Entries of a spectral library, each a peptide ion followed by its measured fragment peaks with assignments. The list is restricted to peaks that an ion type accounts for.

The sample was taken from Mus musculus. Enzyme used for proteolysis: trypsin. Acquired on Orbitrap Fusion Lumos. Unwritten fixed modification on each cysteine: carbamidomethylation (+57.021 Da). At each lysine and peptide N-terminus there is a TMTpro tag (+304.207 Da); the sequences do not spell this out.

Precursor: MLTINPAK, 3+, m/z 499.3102
141.10 10 int PA-CO
169.10 5 int PA
187.14 5 int LT-CO
197.13 2 int LT-H2O
200.14 3 int IN-CO
212.10 3 int NP
215.14 3 int LT
228.13 5 int IN
305.21 28 whole tag
408.26 13 a(1)
436.25 66 b(1)
451.32 79 y(1)
521.34 6 a(2)
522.36 59 y(2)
549.34 65 b(2)
619.41 82 y(3)
622.39 11 a(3)
632.37 56 b(3)-H2O
650.39 100 b(3)
716.42 2 y(4)-NH3
733.45 6 y(4)
735.47 6 a(4)
745.46 8 b(4)-H2O
763.47 15 b(4)
849.51 2 a(5)
877.51 10 b(5)
Estimated probability: 99%

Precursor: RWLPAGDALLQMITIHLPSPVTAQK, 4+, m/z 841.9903
110.07 24 imm(H)
157.10 2 int PS-CO
167.08 3 int PS-H2O
169.13 4 int PV-CO
185.09 3 int PS
197.13 5 int PV
201.12 2 int VT
215.14 3 int IT
223.15 4 int IH-CO
226.12 2 int PAG
242.15 3 int LQ
244.09 1 int AGD
251.15 6 int IH
280.16 2 int LPS-H2O
298.18 2 int LPS
305.21 7 whole tag
328.17 2 int MIT-H2O
341.14 2 int PAGD
346.18 1 int MIT
352.20 3 int TIH
381.21 2 int PSPV
451.32 36 y(1)
562.35 4 y(2)-NH3
579.38 11 y(2)
650.41 10 y(3)
743.45 3 b(3)-NH3
751.46 16 y(4)
760.47 4 b(3)
947.58 14 y(6)
1034.61 5 y(7)
1100.62 38 b(7)
1131.67 26 y(8)
1171.65 32 b(8)
1256.74 8 a(9)
1284.74 61 b(9)
1369.82 4 a(10)
1397.82 55 b(10)
1497.88 11 a(11)
1525.88 100 b(11)
1639.90 4 b(12)-NH3
1656.92 45 b(12)
1742.01 2 a(13)
1770.00 14 b(13)
1853.04 46 b(14)-H2O
1871.05 19 b(14)
Estimated probability: 99%